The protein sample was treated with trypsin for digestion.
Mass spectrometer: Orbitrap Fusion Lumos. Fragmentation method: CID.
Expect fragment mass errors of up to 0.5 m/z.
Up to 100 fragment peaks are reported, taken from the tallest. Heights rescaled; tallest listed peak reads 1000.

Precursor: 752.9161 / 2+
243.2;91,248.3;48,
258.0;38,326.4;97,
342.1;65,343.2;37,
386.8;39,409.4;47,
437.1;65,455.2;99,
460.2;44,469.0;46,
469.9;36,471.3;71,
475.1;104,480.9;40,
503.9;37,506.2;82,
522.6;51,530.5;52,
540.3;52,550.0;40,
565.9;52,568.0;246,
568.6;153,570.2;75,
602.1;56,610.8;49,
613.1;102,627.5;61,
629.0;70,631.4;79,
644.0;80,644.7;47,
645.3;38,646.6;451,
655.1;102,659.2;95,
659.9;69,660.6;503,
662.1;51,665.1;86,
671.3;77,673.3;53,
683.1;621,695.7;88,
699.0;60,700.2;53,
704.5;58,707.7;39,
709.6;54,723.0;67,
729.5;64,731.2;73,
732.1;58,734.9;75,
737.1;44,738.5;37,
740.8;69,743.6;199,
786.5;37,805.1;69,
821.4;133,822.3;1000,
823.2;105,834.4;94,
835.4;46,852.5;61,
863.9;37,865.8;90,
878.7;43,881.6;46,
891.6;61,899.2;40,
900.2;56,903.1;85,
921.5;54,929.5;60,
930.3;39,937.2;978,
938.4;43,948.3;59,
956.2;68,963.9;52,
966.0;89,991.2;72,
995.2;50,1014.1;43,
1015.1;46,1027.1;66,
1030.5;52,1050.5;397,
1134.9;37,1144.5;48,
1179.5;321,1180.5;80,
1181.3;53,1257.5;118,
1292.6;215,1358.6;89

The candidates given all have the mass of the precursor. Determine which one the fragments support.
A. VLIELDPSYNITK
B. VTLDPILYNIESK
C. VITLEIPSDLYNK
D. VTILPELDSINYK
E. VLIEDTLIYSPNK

A = VLIELDPSYNITK. Matched b and y ions by option: 17 for A, 1 for B, 4 for C, 3 for D and 10 for E.

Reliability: 99%
Annotated peaks:
y4 475.1
y7 822.3
y8 937.2
y9 1050.5
y10 1179.5
y11 1292.6
y11^2 646.6
b3 326.4
b4 455.2
b6 683.1
b9 1030.5
b10 1144.5
b11 1257.5
b12 1358.6
b4-H2O 437.1
b6-H2O 665.1
a5 540.3
parent-H2O^2 743.6
y7 iso1 823.2
y10 iso1 1180.5